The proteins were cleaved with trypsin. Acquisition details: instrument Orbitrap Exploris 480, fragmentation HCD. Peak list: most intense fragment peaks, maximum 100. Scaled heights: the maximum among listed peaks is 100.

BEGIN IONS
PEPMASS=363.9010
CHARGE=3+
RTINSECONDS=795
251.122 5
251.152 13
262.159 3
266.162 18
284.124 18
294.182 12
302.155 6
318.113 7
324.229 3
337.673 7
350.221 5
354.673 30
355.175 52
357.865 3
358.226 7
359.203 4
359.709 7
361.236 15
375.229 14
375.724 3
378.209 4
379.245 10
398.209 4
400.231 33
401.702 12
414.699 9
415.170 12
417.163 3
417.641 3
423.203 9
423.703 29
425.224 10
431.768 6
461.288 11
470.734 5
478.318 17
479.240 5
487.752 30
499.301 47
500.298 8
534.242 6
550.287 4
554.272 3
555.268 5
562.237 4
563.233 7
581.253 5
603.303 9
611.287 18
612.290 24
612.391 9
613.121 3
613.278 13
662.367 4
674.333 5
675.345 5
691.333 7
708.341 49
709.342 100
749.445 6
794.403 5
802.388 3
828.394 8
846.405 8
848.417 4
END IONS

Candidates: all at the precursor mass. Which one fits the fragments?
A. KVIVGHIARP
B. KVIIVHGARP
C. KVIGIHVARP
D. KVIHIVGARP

D. How many b and y ions match? 3 for A, 4 for B, 3 for C and 7 for D.

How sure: 0.99
Interpreted peaks:
- 324.229: b3-17
- 358.226: parent-17^3
- 375.229: y7^2
- 400.231: y4
- 431.768: y8^2
- 461.288: b4-17
- 478.318: b4
- 499.301: y5
- 612.391: y6
- 749.445: y7